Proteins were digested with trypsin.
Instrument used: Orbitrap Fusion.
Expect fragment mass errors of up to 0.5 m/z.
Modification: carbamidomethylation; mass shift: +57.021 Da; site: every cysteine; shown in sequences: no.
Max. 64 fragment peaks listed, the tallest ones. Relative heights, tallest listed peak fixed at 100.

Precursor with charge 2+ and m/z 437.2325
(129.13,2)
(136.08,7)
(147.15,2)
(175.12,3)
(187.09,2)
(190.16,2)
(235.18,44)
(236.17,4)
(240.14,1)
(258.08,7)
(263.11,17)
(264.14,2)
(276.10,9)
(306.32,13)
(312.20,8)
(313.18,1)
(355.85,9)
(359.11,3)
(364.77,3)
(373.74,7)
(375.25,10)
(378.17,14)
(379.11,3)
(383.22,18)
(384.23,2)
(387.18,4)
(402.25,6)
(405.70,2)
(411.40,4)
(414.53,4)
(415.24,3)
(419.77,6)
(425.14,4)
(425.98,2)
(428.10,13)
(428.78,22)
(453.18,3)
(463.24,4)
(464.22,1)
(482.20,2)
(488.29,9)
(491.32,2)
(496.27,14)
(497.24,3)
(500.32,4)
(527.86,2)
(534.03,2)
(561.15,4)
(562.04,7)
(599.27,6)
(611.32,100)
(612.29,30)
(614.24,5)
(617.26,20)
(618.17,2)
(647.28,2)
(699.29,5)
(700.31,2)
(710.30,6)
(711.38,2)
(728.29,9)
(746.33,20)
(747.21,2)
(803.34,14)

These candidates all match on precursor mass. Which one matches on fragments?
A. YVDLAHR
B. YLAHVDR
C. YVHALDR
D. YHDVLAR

A = YVDLAHR. Matched b and y ions per candidate: 13 for A, 5 for B, 8 for C and 6 for D.

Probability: 0.99
Fragment annotation: 611.32 [y5], 235.18 [a2], 612.29 [y5 iso1], 383.22 [y3], 263.11 [b2], 378.17 [b3], 496.27 [y4], 428.10 [p-H2O++], 306.32 [y5++], 355.85 [y6++], 312.20 [y2], 710.30 [y6], 699.29 [b6], 463.24 [a4], 175.12 [y1], 497.24 [y4 iso1], 379.11 [b3 iso1], 384.23 [y3 iso1], 700.31 [b6 iso1], 491.32 [b4], 711.38 [y6 iso1]